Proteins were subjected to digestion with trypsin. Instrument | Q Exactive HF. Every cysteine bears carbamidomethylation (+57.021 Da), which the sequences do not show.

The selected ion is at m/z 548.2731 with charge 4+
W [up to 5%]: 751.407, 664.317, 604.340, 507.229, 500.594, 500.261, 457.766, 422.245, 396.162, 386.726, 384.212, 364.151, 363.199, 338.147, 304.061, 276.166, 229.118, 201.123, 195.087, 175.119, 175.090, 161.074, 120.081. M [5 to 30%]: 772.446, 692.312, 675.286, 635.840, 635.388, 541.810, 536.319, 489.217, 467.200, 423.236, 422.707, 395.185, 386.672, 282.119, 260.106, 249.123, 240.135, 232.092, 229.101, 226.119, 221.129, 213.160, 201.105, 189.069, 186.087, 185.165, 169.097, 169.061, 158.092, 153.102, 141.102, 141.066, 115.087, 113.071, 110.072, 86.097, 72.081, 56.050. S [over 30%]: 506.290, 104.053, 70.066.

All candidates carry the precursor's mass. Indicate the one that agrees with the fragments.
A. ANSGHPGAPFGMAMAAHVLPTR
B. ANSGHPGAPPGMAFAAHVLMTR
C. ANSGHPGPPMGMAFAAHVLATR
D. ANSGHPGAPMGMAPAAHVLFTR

ANSGHPGAPMGMAPAAHVLFTR, labeled D.

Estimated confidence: 99%
Fragment assignments: 70.07: imm. P | 506.29: y9(2+) | 104.05: imm. M | 186.09: b2 | 635.84: y12(2+) | 692.31: b8 | 169.06: b2-17 | 110.07: imm. H | 536.32: y4 | 189.07: internal MG | 541.81: y10(2+) | 282.12: internal SGH | 386.67: b9-17(2+) | 635.39: y5 | 201.11: internal PM-28 | 221.13: internal FT-28 | 675.29: b8-17 | 72.08: imm. V | 169.10: internal AP | 86.10: imm. L/I | 229.10: internal PM | 423.24: y3 | 395.19: b9(2+) | 260.11: internal GMA | 240.14: internal APA | 772.45: y6 | 213.16: internal VL | 467.20: b5 | 158.09: a2 | 185.17: internal VL-28 | 226.12: internal PGA | 249.12: internal FT | 141.10: internal AP-28 | 489.22: b11(2+) | 195.09: internal GH | 338.15: b8-17(2+) | 386.73: y6(2+) | 500.59: y14(3+) M+1 | 120.08: imm. F | 422.25: y7(2+) | 161.07: internal MG-28 | 457.77: y8(2+) | 175.12: y1 | 276.17: y2 | 500.26: y14(3+) | 396.16: internal NSGH | 664.32: a8